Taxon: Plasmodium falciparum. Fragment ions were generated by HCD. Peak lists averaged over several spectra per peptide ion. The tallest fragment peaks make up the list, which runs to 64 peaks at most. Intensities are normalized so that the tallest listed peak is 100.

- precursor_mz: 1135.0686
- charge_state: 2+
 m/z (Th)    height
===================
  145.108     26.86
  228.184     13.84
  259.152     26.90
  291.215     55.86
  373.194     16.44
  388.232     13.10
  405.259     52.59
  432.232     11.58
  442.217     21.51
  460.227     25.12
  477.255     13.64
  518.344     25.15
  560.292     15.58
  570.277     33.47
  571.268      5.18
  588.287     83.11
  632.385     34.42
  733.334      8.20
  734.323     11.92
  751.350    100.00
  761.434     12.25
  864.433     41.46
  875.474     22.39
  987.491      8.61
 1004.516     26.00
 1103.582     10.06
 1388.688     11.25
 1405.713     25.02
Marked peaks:
y_1	291.215
y_2	405.259
y_3	518.344
y_4	632.385
y_5	761.434
y_6	875.474
y_7	1004.516
y_8	1103.582
y_11	1405.713
b_1	259.152
b_2	373.194
b_3	460.227
b_4	588.287
b_5	751.350
b_6	864.433
y_2-NH3	388.232
y_7-NH3	987.491
y_11-NH3	1388.688
b_3-H2O	442.217
b_4-H2O	570.277
b_5-H2O	733.334
b_5-NH3	734.323
a_3	432.232
a_4	560.292
intact tag	145.108
Possible peptides:
1. (itraq4)-NNSQYISTNVENENLNK(itraq4)	very high, 99%
Modifications: an iTRAQ 4-plex tag on the N-terminus and an iTRAQ 4-plex tag on K17
Formula: C89[13C]6H153N27[15N]2O35
Monoisotopic mass: 2268.1226 Da
Order taken from the database: S7-N9